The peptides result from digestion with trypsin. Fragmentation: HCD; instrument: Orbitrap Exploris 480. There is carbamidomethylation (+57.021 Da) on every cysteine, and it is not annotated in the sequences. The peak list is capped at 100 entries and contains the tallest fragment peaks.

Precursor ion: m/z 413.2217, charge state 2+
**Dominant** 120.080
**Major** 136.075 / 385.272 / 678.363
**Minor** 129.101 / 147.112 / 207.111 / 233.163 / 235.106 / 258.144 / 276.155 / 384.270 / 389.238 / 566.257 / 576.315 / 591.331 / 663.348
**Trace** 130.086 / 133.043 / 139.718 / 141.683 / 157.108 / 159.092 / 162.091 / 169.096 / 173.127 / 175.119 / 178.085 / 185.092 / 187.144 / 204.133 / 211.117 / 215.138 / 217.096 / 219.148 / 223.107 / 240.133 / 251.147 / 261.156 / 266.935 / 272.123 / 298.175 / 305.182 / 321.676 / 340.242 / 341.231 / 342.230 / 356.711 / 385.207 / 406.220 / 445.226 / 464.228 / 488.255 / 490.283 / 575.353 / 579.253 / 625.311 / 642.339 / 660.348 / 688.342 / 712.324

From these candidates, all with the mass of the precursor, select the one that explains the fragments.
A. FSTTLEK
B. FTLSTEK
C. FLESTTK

A fits best.

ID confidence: very high, 99%
Assigned peaks:
| m/z | ion |
|---|---|
| 147.112 | y1 |
| 276.155 | y2 |
| 389.238 | y3 |
| 490.283 | y4 |
| 591.331 | y5 |
| 678.363 | y6 |
| 235.106 | b2 |
| 129.101 | y1-18 |
| 130.086 | y1-17 |
| 258.144 | y2-18 |
| 660.348 | y6-18 |
| 217.096 | b2-18 |
| 207.111 | a2 |
| 187.144 | int TL-28 |
| 215.138 | int TL |
| 445.226 | int TTLE |
| 120.080 | imm(F) |